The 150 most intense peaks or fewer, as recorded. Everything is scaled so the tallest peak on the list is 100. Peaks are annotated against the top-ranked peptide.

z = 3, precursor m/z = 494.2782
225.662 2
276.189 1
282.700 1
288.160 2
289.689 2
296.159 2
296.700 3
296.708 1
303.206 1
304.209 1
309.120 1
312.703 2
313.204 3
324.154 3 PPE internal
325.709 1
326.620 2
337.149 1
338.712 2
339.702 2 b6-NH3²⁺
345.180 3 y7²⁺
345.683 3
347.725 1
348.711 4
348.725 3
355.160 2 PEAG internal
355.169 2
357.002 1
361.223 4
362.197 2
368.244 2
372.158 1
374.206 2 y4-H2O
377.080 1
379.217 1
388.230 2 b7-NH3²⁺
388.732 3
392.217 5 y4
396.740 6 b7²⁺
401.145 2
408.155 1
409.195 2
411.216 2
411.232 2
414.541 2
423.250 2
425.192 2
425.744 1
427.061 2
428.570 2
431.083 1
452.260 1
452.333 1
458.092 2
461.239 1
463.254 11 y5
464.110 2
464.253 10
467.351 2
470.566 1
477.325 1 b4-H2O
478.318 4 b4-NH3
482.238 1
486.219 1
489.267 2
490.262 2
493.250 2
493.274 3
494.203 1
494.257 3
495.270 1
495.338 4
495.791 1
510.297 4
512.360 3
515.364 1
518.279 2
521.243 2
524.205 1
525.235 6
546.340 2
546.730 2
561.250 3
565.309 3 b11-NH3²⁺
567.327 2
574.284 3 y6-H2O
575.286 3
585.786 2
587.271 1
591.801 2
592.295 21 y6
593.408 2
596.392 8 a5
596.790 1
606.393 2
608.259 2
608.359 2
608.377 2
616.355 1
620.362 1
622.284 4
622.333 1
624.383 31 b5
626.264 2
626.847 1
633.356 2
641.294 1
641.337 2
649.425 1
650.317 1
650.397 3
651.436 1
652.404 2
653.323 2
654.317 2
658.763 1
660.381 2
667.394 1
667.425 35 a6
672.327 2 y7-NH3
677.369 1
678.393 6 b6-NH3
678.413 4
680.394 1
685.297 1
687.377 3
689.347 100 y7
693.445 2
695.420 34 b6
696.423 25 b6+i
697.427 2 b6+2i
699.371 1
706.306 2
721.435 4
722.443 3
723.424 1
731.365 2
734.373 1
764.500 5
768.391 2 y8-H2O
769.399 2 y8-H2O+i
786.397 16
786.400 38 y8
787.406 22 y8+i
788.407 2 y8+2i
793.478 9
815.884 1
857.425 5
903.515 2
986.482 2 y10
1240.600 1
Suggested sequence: KRPLEAPPEAGSTK - very strong
PTMs: none | Calculated mass: 1479.8045 Da | Explained intensity: 59% | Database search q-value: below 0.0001 | Source protein: RNA-binding protein Nova-1 (NOVA1, P51513) | Residues: 27-40 | Taxon: Homo sapiens | Order not fixed by the main ion series: K1-L4, G11-K14

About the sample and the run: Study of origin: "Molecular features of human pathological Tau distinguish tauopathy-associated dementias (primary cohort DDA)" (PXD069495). Source organism: Homo sapiens. Recorded for this sample: material: cerebral cortex; clinical group: chronic traumatic encephalopathy; extract: sarkosyl-insoluble fraction. The sample was digested using trypsin. The instrument was timsTOF Pro.